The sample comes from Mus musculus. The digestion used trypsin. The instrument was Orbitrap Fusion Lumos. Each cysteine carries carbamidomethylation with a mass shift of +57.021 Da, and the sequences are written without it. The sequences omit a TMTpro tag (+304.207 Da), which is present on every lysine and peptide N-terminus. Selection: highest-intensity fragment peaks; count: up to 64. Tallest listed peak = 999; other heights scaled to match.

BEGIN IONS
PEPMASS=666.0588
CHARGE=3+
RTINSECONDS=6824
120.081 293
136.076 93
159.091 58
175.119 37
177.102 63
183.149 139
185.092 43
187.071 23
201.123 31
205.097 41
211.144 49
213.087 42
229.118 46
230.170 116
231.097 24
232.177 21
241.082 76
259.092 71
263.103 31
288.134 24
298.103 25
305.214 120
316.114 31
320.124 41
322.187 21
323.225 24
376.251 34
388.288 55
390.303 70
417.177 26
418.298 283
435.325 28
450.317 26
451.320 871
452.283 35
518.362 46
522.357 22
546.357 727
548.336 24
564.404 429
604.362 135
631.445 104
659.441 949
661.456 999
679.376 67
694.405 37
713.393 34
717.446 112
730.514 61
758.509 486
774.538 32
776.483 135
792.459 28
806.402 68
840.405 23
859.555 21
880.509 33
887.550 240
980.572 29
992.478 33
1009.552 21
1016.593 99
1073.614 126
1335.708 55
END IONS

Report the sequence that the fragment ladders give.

The precursor appears at m/z 666.0588 with charge 3+; its neutral mass is 1995.155 Da.

y ions: C-terminus first, starting mass water plus a proton (19.018):
y1 451.320: +432.302 = K(+304.21)
y2 564.404: +113.084 = L/I
y3 661.456: +97.052 = P
y4 776.483: +115.027 = D
y6 980.572: +204.089 = perhaps F + G (order unknown)
End of the y ladder to MH+: 1015.59 = unidentified residues

b ladder (N-terminus first), start = proton (1.007):
b1 418.298: +417.291 = L/I with the terminal +304.21
b2 546.357: +128.059 = Q
b3 659.441: +113.084 = L/I
b4 758.509: +99.068 = V
b5 887.550: +129.041 = E
b6 1016.593: +129.043 = E
b7 1073.614: +57.021 = G
b9 1335.708: +262.094 = perhaps D + F, or M + M (order unknown)
Remaining mass between the last b ion and MH+ - H2O: 642.44 = unidentified residues

Joining the ladders at b 1073.614 and y 776.483: 147.07 = F

Peptide matched to the spectrum: LQLVEEGFDPLK, computed mass 1995.154 Da. Telling L from I takes more than these masses.

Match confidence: 99%
Marked peaks: 120.081 = immonium F, 177.102 = internal-GF-CO, 183.149 = internal-PL-CO, 185.092 = internal-DP-CO, 187.071 = internal-EG, 201.123 = internal-VE-CO, 205.097 = internal-GF, 211.144 = internal-PL, 213.087 = internal-DP, 229.118 = internal-VE, 231.097 = internal-EE-CO, 241.082 = internal-EE-H2O, 259.092 = internal-EE, 263.103 = internal-FD, 298.103 = internal-EEG-H2O, 305.214 = cleaved tag, 316.114 = internal-EEG, 320.124 = internal-GFD, 390.303 = a1, 417.177 = internal-GFDP, 418.298 = b1, 451.320 = y1, 518.362 = a2, 546.357 = b2, 564.404 = y2, 631.445 = a3, 659.441 = b3, 661.456 = y3, 730.514 = a4, 758.509 = b4, 776.483 = y4, 859.555 = a5, 887.550 = b5, 980.572 = y6, 1016.593 = b6, 1073.614 = b7, 1335.708 = b9